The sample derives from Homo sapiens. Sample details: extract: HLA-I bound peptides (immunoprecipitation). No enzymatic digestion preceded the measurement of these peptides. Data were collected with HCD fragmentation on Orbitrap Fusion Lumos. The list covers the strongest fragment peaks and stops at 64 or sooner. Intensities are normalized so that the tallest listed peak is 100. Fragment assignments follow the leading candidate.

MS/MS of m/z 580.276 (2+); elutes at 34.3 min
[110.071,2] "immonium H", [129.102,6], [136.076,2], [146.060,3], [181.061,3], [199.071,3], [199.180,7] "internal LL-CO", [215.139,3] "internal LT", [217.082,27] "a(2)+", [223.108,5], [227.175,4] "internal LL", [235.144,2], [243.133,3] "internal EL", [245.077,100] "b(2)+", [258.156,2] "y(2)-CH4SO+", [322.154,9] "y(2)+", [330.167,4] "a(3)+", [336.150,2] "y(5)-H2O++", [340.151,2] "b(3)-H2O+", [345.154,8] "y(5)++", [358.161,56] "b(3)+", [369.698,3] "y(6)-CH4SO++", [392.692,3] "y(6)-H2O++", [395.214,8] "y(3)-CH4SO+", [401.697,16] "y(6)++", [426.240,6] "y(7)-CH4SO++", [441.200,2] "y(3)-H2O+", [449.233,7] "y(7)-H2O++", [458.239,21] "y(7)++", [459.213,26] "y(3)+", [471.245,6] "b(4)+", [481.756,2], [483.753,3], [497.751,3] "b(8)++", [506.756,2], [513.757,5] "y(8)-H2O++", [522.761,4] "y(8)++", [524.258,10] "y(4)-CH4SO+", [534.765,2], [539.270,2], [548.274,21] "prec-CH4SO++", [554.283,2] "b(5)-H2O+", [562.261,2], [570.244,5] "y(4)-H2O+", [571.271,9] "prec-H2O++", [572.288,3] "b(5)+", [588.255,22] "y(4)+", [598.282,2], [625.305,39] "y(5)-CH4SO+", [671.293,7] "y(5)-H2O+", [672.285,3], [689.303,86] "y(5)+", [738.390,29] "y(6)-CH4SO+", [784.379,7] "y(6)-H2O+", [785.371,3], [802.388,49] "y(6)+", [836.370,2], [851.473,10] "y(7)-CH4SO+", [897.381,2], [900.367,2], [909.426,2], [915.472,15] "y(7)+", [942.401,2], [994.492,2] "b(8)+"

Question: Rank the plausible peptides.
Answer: DELLTEHRM[Oxidation]
Assignment confidence: almost certain
Close rivals: none

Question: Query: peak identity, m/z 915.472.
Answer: At m/z 915.472 the ion is y(7)+, which denotes the last 7 residues (LLTEHRM), charge 1+.

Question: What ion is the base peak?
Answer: Peak m/z 245.077 -> b(2)+: the first 2 residues (DE), charge 1+.